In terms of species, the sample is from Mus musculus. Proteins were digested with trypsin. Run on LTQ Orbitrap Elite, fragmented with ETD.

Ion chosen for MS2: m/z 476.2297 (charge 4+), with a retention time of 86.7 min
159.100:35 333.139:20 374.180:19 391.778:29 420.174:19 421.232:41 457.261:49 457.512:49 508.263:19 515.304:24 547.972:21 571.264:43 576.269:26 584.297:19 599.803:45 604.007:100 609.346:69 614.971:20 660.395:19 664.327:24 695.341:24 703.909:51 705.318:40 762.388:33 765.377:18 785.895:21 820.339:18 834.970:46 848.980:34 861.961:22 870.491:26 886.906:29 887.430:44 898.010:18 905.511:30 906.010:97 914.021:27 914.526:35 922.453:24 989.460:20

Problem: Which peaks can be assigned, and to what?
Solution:
  374.180 z3 +NEK
  762.388 z6 +FLQ
  599.803 z10^2
  664.327 z11^2 +E
  785.895 z13^2 +SR
  333.139 c3 +EAD
  420.174 c4 +S
  576.269 c5 +R
  705.318 c6 +E
  820.339 c7 +D
  571.264 c10^2 +AIH
  765.377 c13^2 +FLQ
  886.906 c15^2 +NE

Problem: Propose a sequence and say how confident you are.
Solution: EADSREDAIHFLQNEK (prob. 99%)

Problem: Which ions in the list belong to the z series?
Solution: z3, z6, z10, z11 and z13.

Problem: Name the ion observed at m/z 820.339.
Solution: At m/z 820.339 the ion is c7, which denotes the first 7 residues (EADSRED), charge 1+.